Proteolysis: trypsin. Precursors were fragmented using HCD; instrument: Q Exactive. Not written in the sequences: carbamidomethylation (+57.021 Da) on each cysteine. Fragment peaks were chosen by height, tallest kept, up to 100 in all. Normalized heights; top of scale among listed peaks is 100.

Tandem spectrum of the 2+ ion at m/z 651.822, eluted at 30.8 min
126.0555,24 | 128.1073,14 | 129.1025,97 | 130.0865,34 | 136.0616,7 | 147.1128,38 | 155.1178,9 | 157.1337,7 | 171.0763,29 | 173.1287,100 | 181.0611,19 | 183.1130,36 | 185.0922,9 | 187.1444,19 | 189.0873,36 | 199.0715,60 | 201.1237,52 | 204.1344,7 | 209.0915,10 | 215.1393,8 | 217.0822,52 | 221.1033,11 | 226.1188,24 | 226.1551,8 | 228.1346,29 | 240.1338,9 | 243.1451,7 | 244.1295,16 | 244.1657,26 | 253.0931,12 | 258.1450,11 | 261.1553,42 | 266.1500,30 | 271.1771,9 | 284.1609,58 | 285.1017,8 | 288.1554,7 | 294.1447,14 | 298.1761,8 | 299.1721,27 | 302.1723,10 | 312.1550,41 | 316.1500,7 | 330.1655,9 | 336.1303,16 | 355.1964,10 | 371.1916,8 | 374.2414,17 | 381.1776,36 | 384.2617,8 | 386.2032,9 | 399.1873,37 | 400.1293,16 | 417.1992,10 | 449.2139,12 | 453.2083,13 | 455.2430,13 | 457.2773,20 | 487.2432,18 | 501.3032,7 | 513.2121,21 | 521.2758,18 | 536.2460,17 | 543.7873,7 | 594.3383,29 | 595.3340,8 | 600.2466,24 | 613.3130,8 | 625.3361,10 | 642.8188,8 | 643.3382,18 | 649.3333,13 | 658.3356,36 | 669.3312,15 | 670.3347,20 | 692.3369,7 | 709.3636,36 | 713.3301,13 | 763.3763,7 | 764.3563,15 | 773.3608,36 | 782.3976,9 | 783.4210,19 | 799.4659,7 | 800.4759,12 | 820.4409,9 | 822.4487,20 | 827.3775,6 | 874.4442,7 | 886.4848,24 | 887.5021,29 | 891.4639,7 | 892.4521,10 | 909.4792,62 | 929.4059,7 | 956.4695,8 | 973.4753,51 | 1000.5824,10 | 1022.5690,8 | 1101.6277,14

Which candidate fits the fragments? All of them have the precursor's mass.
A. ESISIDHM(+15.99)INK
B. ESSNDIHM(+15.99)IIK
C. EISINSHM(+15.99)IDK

Candidate A.

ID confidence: 99%
Marked peaks: y1 (147.1128); y2 (261.1553); y3 (374.2414); y4 (521.2758); y5 (658.3356); y6 (773.3608); y8 (973.4753); y8²⁺ (487.2432); y9²⁺ (543.7873); b2 (217.0822); b3 (330.1655); b4 (417.1992); b8 (929.4059); y1-H2O (129.1025); y1-NH3 (130.0865); y2-H2O (243.1451); y2-NH3 (244.1295); y4-CH4SO (457.2773); y5-CH4SO (594.3383); y6-CH4SO (709.3636); y7-CH4SO (822.4487); y8-CH4SO (909.4792); y8-CH4SO²⁺ (455.2430); y9-CH4SO (1022.5690); b2-H2O (199.0715); b3-H2O (312.1550); b4-H2O (399.1873); b7-H2O (764.3563); a2 (189.0873); a3 (302.1723); precursor-H2O²⁺ (642.8188); SIS internal (288.1554); SID internal (316.1500); DHM(+15.99) internal (400.1293); SIDH internal (453.2083); IDHM(+15.99) internal (513.2121)